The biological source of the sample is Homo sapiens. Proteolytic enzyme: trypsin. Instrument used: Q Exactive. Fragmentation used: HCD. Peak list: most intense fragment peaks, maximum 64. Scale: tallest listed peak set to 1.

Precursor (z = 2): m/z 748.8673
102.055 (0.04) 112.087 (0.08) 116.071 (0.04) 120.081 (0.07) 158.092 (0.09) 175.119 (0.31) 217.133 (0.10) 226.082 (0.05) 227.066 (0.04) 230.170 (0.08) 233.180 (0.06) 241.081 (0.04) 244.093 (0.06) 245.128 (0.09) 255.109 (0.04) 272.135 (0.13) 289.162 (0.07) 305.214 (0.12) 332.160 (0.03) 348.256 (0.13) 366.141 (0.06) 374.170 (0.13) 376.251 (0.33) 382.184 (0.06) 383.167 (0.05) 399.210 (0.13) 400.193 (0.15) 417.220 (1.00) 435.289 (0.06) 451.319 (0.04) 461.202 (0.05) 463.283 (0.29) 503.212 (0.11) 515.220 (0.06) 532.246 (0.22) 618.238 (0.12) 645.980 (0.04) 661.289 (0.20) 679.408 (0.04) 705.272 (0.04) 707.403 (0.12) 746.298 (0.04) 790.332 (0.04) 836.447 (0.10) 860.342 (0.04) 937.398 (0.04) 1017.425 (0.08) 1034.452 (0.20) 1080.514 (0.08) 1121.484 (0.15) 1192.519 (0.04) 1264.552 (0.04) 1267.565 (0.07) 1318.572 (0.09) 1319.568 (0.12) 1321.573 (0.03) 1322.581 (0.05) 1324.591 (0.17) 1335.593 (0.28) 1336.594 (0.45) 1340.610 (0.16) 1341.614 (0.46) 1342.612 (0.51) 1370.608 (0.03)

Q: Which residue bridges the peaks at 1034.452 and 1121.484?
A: A difference of 87.032 is observed; it matches serine (S), residue mass 87.032.

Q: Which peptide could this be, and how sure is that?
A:
  [TMTpro]-ASPFEEDQNR (confident, 99%)

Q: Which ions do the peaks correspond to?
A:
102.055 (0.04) [E immonium] 112.087 (0.08) [R-NH3 immonium] 116.071 (0.04) [unknown] 120.081 (0.07) [F immonium] 158.092 (0.09) [y1-NH3] 175.119 (0.31) [y1] 217.133 (0.10) [int. PF-CO] 226.082 (0.05) [unknown] 227.066 (0.04) [unknown] 230.170 (0.08) [unknown] 233.180 (0.06) [unknown] 241.081 (0.04) [unknown] 244.093 (0.06) [int. DQ] 245.128 (0.09) [int. PF] 255.109 (0.04) [unknown] 272.135 (0.13) [y2-NH3] 289.162 (0.07) [y2] 305.214 (0.12) [intact tag] 332.160 (0.03) [int. SPF] 348.256 (0.13) [a1] 366.141 (0.06) [unknown] 374.170 (0.13) [int. PFE] 376.251 (0.33) [b1] 382.184 (0.06) [unknown] 383.167 (0.05) [unknown] 399.210 (0.13) [y3-H2O] 400.193 (0.15) [y3-NH3] 417.220 (1.00) [y3] 435.289 (0.06) [a2] 451.319 (0.04) [unknown] 461.202 (0.05) [int. SPFE] 463.283 (0.29) [b2] 503.212 (0.11) [int. PFEE] 515.220 (0.06) [y4-NH3] 532.246 (0.22) [y4] 618.238 (0.12) [int. PFEED] 645.980 (0.04) [unknown] 661.289 (0.20) [y5] 679.408 (0.04) [a4] 705.272 (0.04) [unknown] 707.403 (0.12) [b4] 746.298 (0.04) [int. PFEEDQ] 790.332 (0.04) [y6] 836.447 (0.10) [b5] 860.342 (0.04) [unknown] 937.398 (0.04) [y7] 1017.425 (0.08) [y8-NH3] 1034.452 (0.20) [y8] 1080.514 (0.08) [b7] 1121.484 (0.15) [y9] 1192.519 (0.04) [unknown] 1264.552 (0.04) [unknown] 1267.565 (0.07) [unknown] 1318.572 (0.09) [unknown] 1319.568 (0.12) [unknown] 1321.573 (0.03) [unknown] 1322.581 (0.05) [unknown] 1324.591 (0.17) [unknown] 1335.593 (0.28) [unknown] 1336.594 (0.45) [unknown] 1340.610 (0.16) [unknown] 1341.614 (0.46) [unknown] 1342.612 (0.51) [unknown] 1370.608 (0.03) [unknown]

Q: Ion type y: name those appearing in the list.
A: y1, y2, y3, y4, y5, y6, y7, y8 and y9.